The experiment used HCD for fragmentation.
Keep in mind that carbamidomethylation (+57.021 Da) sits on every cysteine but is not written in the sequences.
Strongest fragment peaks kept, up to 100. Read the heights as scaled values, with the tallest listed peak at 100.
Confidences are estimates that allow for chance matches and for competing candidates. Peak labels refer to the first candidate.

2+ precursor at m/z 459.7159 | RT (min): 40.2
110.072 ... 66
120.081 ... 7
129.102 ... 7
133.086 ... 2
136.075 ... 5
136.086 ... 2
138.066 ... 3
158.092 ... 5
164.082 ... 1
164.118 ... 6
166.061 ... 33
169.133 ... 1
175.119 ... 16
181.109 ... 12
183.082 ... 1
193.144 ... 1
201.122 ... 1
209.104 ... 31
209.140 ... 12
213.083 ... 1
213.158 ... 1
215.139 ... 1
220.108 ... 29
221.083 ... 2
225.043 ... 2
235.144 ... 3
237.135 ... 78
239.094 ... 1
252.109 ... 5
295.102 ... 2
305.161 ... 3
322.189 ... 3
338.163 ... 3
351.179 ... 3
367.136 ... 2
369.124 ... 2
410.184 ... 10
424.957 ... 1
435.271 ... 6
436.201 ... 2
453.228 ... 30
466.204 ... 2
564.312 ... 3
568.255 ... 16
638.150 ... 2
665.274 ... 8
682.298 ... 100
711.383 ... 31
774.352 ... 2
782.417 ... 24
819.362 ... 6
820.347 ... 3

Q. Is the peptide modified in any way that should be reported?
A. No reportable modification.

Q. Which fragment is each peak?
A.
y_1 175.119
y_2 322.189
y_3 453.228
y_4 568.255
y_5 682.298
y_6 819.362
y_6++ 410.184
b_2 237.135
b_3 351.179
b_4 466.204
y_1-NH3 158.092
y_2-NH3 305.161
y_3-NH3 436.201
y_5-NH3 665.274
a_2 209.140
int(HN) 252.109
int(HND) 367.136
immonium H 110.072
immonium F 120.081

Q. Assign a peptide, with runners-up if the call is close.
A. VHNDMFR, 0.99

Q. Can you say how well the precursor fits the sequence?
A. Against the calculated m/z of 459.7162, the error is -0.6 ppm.